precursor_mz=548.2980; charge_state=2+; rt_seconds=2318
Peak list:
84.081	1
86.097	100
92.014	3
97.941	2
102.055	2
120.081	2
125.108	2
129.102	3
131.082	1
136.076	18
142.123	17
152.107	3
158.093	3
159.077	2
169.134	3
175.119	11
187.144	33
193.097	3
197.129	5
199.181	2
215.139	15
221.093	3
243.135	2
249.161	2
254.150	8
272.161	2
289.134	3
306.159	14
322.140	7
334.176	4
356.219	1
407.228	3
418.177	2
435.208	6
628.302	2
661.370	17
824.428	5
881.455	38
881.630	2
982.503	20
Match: ITGYLLEMR
Probability correct: 99%
Formula: C49H82N12O14S | Monoisotopic mass: 1094.5794 Da | Precursor error: +1.9 ppm | Intensity explained: 85% | Bond coverage: 6 of 8 | Neutral mass: 1094.581 Da | Residues the ladder does not order: L5-E7
Fragment assignments:
ion	m/z
imm(L/I)	86.097
y7	881.455
a2	187.144
y8	982.503
imm(Y)	136.076
y5	661.370
b2	215.139
y2	306.159
y1	175.119
b3-H2O	254.150
internal-TGY	322.140
b2-H2O	197.129
y6	824.428
internal-GYL	334.176
internal-GY-CO	193.097
y2-NH3	289.134
y1-NH3	158.093
internal-GY	221.093
internal-TG	159.077
internal-LE	243.135
imm(E)	102.055
b3	272.161
y3-NH3	418.177
internal-LLE	356.219
internal-TG-CO	131.082

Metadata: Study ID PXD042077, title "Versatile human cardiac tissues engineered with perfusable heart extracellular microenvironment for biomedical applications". The specimen is from Sus scrofa domesticus. Sample conditions: material: decellularized heart extracellular matrix hydrogel. enzyme=trypsin. Note that the data were acquired on Q Exactive HF with HCD fragmentation.